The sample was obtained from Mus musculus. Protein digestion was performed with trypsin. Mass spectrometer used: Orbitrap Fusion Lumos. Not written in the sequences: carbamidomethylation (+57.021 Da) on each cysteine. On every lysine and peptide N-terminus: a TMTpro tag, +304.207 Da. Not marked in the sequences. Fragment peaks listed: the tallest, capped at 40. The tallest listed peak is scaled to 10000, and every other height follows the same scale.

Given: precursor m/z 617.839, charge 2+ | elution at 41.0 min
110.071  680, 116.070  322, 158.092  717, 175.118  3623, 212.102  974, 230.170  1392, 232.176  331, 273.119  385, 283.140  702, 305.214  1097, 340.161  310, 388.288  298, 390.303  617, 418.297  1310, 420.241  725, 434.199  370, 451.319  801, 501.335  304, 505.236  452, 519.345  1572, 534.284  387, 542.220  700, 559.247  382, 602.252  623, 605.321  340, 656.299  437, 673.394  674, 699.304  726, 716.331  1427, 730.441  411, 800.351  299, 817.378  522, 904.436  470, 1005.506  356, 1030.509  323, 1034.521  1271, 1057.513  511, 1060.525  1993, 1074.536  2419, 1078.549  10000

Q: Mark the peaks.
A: {"y(1)-17": 158.092, "y(1)": 175.118, "y(2)-17": 273.119, "internal-PNA": 283.140, "intact tag": 305.214, "internal-PNAG": 340.161, "a(1)": 390.303, "b(1)": 418.297, "y(4)": 434.199, "b(2)-18": 501.335, "y(5)": 505.236, "b(2)": 519.345, "internal-PNAGSD": 542.220, "y(6)-17": 602.252, "y(7)-17": 699.304, "y(7)": 716.331, "b(4)": 730.441, "y(8)-17": 800.351, "y(8)": 817.378}

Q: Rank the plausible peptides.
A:
1) LTPNAGSDR, probability 99%

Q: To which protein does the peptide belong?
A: E3 SUMO-protein ligase RanBP2 (Ranbp2, Q9ERU9), residues 1248 to 1256.

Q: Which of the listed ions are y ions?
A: y1, y4, y5, y7 and y8.

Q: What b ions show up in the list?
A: b1, b2 and b4.